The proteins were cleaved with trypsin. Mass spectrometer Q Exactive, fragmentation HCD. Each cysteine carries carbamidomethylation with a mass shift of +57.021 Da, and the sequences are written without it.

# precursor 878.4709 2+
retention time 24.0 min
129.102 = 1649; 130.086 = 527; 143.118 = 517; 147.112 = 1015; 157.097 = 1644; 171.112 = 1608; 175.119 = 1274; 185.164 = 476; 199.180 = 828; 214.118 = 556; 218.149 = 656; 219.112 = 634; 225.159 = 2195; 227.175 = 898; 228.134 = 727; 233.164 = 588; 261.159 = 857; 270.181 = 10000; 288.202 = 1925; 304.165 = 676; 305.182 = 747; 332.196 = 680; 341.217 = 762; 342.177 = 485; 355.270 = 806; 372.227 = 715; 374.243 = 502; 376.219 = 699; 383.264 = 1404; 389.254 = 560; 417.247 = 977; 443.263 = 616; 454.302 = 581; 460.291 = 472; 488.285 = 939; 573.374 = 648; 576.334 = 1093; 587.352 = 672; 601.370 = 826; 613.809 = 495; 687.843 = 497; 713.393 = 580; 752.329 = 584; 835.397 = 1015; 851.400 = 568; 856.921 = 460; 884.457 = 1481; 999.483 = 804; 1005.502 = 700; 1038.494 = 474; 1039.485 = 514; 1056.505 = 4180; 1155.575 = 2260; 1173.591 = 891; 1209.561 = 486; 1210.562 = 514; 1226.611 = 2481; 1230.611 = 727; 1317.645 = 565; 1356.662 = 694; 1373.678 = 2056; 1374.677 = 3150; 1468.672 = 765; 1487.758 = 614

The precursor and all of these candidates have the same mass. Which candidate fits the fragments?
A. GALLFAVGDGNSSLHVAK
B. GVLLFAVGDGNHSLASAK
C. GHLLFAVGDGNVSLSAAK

Option B. The matched b and y ions number 2 for A, 17 for B and 4 for C.

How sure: 99%
Ion assignments: 147.11 [y(1)], 218.15 [y(2)], 305.18 [y(3)], 376.22 [y(4)], 576.33 [y(6)], 713.39 [y(7)], 884.46 [y(9)], 999.48 [y(10)], 1056.51 [y(11)], 1155.58 [y(12)], 1226.61 [y(13)], 613.81 [y(13)²⁺], 1373.68 [y(14)], 157.10 [b(2)], 270.18 [b(3)], 383.26 [b(4)], 601.37 [b(6)], 130.09 [y(1)-NH3], 1038.49 [y(11)-H2O], 1039.49 [y(11)-NH3], 1356.66 [y(14)-NH3], 129.10 [a(2)], 355.27 [a(4)], 573.37 [a(6)], 143.12 [internal AV-CO], 171.11 [internal AV], 199.18 [internal LL-CO], 219.11 [internal FA], 227.18 [internal LL], 228.13 [internal AVG], 233.16 [internal LF-CO], 261.16 [internal LF], 332.20 [internal LFA], 374.24 [internal LLF], 1374.68 [y(14) isotope]